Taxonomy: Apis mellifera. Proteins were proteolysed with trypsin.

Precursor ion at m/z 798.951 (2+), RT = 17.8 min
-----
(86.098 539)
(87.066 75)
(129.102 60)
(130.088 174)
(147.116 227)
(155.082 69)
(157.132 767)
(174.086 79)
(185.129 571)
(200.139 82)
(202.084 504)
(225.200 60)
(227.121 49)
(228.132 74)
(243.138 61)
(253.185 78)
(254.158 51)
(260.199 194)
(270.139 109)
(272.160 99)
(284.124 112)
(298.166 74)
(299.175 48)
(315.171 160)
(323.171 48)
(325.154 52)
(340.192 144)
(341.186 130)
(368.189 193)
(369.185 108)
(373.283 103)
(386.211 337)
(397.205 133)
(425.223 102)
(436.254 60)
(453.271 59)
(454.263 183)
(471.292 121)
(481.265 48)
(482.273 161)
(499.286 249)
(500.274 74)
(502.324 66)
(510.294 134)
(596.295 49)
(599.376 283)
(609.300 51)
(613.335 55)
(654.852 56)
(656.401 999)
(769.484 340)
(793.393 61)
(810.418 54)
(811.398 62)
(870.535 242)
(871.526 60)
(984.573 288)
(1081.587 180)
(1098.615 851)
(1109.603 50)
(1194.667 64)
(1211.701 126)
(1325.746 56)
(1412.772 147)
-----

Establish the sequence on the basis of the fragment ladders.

The precursor has m/z 798.951 and charge 2+, which gives a neutral mass of 1595.887 Da.

Start at 19.018 (water plus a proton) and follow the y series from the C-terminus:
y1 147.116: +128.098 = K
y2 260.199: +113.083 = L/I
y3 373.283: +113.084 = L/I
y4 502.324: +129.041 = E
y5 599.376: +97.052 = P
y6 656.401: +57.025 = G
y7 769.484: +113.083 = L/I
y8 870.535: +101.051 = T
y9 984.573: +114.038 = N
y10 1098.615: +114.042 = N
y11 1211.701: +113.086 = L/I
y12 1325.746: +114.045 = N
y13 1412.772: +87.026 = S
Interval from the last y ion to the full peptide (MH+): 184.12 = a mass that would fit A + L/I

b-ion series, N-terminus onward, starting at 1.007 (a proton):
b2 185.129: +184.122 = a mass that would fit A + L/I
b3 272.160: +87.031 = S
b4 386.211: +114.051 = N
b5 499.286: +113.075 = L/I
b6 613.335: +114.049 = N

These steps get as far as [gap 184.122]SNLNNTLGPELLK, leaving the gaps open. L is written for L/I.

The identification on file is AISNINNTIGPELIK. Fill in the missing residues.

AI accounts for the 184.122 gap (calc. 184.121).
The peptide's calculated mass is 1595.888 Da.

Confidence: 0.99
Peaks accounted for:
- Imm-L/I, 86.098
- y1-H2O, 129.102
- y1-NH3, 130.088
- y1, 147.116
- GP internal, 155.082
- a2, 157.132
- SN-CO internal, 174.086
- b2, 185.129
- NI-CO internal, 200.139
- SN internal, 202.084
- NI internal, 228.132
- EL internal, 243.138
- y2, 260.199
- b3, 272.160
- GPE internal, 284.124
- ISN internal, 315.171
- PEL internal, 340.192
- b4-H2O, 368.189
- b4-NH3, 369.185
- y3, 373.283
- b4, 386.211
- IGPE internal, 397.205
- PELI internal, 453.271
- a5, 471.292
- b5, 499.286
- y4, 502.324
- b6-NH3, 596.295
- y5, 599.376
- b6, 613.335
- y12-NH3^2+, 654.852
- y6, 656.401
- y7, 769.484
- b8-H2O, 810.418
- b8-NH3, 811.398
- y8, 870.535
- y8 M+1, 871.526
- y9, 984.573
- y10-NH3, 1081.587
- y10, 1098.615
- y11-NH3, 1194.667
- y11, 1211.701
- y12, 1325.746
- y13, 1412.772